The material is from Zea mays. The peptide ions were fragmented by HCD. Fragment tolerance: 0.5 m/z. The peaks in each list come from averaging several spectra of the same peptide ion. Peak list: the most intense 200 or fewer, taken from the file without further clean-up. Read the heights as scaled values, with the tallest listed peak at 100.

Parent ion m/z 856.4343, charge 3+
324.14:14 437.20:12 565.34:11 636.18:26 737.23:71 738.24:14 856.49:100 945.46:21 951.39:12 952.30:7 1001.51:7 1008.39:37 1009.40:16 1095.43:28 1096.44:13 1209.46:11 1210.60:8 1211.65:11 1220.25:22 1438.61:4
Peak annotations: 636.18 [y5], 737.23 [y6 +T], 951.39 [y8 +TL], 1008.39 [y9 +G], 1095.43 [y10 +S], 1209.46 [y11 +N], 1438.61 [y13 +DN], 945.46 [y17(2+)], 1220.25 [y22(2+)], 565.34 [b5], 437.20 [b8(2+) +IHG], 1001.51 [b9 +E], 738.24 [y6 iso1], 952.30 [y8 iso1], 1009.40 [y9 iso1], 1096.44 [y10 iso1], 1210.60 [y11 iso1]
ID: KPILLIHGEQDNNSGTLTMQSDR
Certainty: 99%
Modified residues: none | Molecular formula: C107H179N33O38S | Explained intensity: 72% | Backbone bonds with an ion: 12 of 22